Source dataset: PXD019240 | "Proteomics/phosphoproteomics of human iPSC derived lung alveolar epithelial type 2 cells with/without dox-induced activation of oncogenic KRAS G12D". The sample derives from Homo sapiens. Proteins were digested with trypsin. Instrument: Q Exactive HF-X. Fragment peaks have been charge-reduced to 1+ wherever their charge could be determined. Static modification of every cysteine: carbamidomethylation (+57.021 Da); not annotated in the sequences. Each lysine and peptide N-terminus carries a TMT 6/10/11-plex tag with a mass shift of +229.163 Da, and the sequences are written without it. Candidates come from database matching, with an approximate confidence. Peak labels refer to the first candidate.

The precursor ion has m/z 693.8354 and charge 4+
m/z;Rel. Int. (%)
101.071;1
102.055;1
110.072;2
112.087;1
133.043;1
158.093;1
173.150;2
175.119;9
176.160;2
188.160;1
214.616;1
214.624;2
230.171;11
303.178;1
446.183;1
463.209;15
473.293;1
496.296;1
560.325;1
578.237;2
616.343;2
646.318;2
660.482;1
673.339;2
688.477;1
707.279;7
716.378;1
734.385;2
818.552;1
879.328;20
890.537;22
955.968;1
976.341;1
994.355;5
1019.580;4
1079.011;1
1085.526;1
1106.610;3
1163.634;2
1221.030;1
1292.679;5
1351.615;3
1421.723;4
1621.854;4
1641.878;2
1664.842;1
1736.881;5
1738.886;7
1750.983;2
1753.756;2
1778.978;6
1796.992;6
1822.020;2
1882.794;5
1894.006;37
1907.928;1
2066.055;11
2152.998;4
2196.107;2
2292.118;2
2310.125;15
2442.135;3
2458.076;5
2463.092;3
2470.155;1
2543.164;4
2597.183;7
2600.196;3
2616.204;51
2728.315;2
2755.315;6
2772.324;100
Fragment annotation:
175.119 → y1 +R
303.178 → y2 +Q
463.209 → y3 +C
578.237 → y4 +D
707.279 → y5 +E
879.328 → y7 +GD
994.355 → y8 +N(+0.98)
1351.615 → y9 +K
1753.756 → y13
1882.794 → y14 +E
2442.135 → y17 +KSD
688.477 → b2 +TK
890.537 → b4 +SD
1019.580 → b5 +E
1106.610 → b6 +S
1163.634 → b7 +G
1292.679 → b8 +E
1421.723 → b9 +E
1778.978 → b10 +K
1894.006 → b11 +N(+0.98)
2066.055 → b13 +GD
2310.125 → b15 +ED
2470.155 → b16 +C
158.093 → y1-NH3
446.183 → y3-NH3
976.341 → y8-H2O
2292.118 → b15-H2O
660.482 → a2
1750.983 → a10
2772.324 → prec
473.293 → internal-KN(+0.98)
560.325 → internal-KSD
101.071 → Q immonium
102.055 → E immonium
112.087 → R-NH3 immonium
133.043 → C(cam) immonium
230.171 → cleaved tag
First choice: TKSDESGEEKN(+0.98)GDEDCQR
Probability correct: 0.99
Other possibilities: nothing close
Elemental formula: C102[13C]12H185N28[15N]3O46S | Monoisotopic mass: 2771.3124 Da | Backbone bonds with an ion: 15 of 17 | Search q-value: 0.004 | Protein: La-related protein 1 (LARP1, Q6PKG0) | Position in protein: 223-240 | Precursor neutral mass: 2771.312 Da | Order taken from the database: S3-D4, G12-D13